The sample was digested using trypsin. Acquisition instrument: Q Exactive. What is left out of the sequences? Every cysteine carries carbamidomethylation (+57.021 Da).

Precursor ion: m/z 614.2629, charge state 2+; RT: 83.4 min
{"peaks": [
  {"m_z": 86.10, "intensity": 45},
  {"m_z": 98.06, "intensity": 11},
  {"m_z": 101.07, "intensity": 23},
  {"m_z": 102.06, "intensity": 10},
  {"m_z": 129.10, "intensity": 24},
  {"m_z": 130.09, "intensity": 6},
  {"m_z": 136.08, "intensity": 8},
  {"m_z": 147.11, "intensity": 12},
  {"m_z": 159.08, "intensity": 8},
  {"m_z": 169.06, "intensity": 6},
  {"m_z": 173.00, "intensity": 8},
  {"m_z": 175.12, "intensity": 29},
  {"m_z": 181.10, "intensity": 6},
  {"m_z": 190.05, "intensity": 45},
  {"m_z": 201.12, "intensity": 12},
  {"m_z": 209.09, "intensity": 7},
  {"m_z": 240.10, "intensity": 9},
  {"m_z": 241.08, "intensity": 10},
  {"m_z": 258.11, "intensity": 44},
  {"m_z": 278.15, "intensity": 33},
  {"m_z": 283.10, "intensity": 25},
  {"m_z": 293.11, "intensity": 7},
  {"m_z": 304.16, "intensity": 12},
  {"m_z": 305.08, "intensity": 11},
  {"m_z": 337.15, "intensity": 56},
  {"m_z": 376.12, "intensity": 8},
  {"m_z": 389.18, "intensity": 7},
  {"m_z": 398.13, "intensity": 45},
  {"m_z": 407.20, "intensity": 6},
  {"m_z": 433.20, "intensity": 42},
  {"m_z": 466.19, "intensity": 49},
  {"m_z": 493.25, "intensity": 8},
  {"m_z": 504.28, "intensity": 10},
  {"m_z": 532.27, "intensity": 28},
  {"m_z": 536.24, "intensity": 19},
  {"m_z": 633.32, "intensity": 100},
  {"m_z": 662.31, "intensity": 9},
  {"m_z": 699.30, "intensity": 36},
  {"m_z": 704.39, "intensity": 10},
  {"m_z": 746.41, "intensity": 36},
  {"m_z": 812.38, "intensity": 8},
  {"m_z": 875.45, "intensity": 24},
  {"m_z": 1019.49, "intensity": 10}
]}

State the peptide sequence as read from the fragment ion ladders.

Taking the precursor at m/z 614.2629 with its charge of 2+, we get a neutral mass of 1226.511 Da.

y ladder (C-terminus first), start = water + proton (19.018):
y1 147.11: +128.09 = K
y2 278.15: +131.04 = M
y3 407.20: +129.05 = E
y4 536.24: +129.04 = E
y5 699.30: +163.06 = Y
y6 812.38: +113.08 = L/I
Last y -> MH+ (whole peptide): 415.14 = a gap, not read here

Partial sequence: <415.14>LYEEMK. Mass does not tell L from I, so L stands for either.

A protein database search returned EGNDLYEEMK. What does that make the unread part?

Gap 415.14 -> EGND (415.134)
The whole peptide comes to 1226.513 Da, against 1226.511 measured.

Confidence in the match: 99%
Fragment assignments: L/I immonium at 86.10, a1 at 102.06, y1-H2O at 129.10, y1-NH3 at 130.09, Y immonium at 136.08, y1 at 147.11, a2 at 159.08, b2-H2O at 169.06, y2 at 278.15, b3-H2O at 283.10, y3-H2O at 389.18, b4-H2O at 398.13, y3 at 407.20, y4 at 536.24, y5 at 699.30, y6 at 812.38